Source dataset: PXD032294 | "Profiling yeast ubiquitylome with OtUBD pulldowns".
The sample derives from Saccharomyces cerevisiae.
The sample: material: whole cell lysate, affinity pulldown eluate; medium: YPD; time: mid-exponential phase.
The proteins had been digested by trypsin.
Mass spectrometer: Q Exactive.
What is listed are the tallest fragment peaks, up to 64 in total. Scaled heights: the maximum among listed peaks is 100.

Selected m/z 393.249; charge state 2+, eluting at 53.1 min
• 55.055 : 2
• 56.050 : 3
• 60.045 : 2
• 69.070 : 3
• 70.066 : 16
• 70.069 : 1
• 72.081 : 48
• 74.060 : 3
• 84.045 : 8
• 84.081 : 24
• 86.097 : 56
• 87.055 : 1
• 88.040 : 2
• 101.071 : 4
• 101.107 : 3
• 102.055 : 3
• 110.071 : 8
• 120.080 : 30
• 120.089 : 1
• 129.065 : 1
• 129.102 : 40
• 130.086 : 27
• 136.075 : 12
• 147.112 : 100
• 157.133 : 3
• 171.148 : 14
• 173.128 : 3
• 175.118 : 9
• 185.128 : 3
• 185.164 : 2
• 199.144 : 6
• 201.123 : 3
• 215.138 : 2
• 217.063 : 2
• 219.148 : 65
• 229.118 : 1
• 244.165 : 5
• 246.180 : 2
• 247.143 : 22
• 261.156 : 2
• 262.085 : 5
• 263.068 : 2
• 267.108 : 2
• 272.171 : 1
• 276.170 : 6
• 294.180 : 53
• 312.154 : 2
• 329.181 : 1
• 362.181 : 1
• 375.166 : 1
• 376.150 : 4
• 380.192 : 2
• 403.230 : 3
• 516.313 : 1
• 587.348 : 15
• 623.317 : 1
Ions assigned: immonium V 72.081; immonium E-H2O 84.045; immonium L/I 86.097; immonium E 102.055; a2 171.148; y1 175.118; b2 199.144; y5^2+ 294.180; y3 403.230; y4 516.313; y5 587.348
Matches:
  VVAIVER - 50%
Neutral mass: 784.483 Da